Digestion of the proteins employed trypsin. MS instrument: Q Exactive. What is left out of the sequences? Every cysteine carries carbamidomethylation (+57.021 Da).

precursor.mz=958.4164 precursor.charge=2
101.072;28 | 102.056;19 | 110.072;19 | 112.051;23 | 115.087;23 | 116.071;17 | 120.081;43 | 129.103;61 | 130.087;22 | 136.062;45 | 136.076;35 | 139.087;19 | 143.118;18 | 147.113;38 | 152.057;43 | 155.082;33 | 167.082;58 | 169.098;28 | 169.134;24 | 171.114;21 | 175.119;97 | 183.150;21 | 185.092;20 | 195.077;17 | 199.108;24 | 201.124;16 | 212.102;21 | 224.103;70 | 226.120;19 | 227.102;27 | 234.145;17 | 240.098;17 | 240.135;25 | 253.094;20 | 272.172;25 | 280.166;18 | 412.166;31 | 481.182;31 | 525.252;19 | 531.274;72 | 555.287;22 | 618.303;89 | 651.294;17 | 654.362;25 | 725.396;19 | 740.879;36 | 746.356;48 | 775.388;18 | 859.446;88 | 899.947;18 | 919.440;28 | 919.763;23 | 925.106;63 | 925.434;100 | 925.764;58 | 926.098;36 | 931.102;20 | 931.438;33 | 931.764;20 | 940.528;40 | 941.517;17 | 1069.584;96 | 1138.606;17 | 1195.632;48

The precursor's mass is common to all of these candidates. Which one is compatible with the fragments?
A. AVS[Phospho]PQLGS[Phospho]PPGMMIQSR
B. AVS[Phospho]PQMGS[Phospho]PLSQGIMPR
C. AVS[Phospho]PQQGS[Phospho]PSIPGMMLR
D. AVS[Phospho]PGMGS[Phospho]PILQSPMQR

Final answer: D, AVS[Phospho]PGMGS[Phospho]PILQSPMQR. Matching the b and y ions to the spectrum gives 3 for A, 3 for B, 2 for C and 7 for D.

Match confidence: 99%
Fragment matches:
immonium Q	101.072
a2	143.118
b2	171.114
y1	175.119
b3-H3PO4	240.135
b6-H3PO4	525.252
y4	531.274
y5	618.303
y14-H3PO4^2	740.879
y6	746.356
y7	859.446
y9	1069.584
y10-H3PO4	1138.606
y11-H3PO4	1195.632